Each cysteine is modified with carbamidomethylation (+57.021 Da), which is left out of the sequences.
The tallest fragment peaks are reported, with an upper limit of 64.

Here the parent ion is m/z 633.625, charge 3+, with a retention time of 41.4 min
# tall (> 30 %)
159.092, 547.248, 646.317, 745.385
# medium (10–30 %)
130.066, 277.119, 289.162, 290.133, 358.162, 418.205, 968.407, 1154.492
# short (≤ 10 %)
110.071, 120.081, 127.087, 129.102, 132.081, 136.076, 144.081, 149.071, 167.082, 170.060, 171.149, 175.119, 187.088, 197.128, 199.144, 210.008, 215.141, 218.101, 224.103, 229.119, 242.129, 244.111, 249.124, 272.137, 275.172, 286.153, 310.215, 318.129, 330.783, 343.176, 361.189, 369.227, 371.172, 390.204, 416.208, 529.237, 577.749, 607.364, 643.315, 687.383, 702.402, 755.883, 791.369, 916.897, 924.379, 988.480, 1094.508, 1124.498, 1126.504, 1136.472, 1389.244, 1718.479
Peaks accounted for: y1 +R = 175.119, y2 +N = 289.162, y3 +E = 418.205, y4 +E = 547.248, y5 +V = 646.317, y6 +V = 745.385, y8 +GW = 988.480, y14^2+ = 791.369, b2 +WM = 318.129, b9 = 968.407, b10 +W = 1154.492, b10^2+ = 577.749, y2-17 = 272.137, y4-18 = 529.237, b10-18 = 1136.472, a2 = 290.133, int(VV-28) = 171.149, int(VV) = 199.144, int(VE) = 229.119, int(GW) = 244.111, int(WV) = 286.153, int(GWV) = 343.176, int(VEE) = 358.162, immonium H = 110.071, immonium W = 159.092
Best candidate: WMVQHGGDGWVVEENR, probability 0.99
Modified residues: none
Calculated monoisotopic mass: 1897.8530 Da
Bonds covered: 9 of 15
Organism: Homo sapiens
Precursor neutral mass: 1897.853 Da

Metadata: The sample comes from Homo sapiens. Enzyme used for proteolysis: trypsin. Fragmentation type: HCD.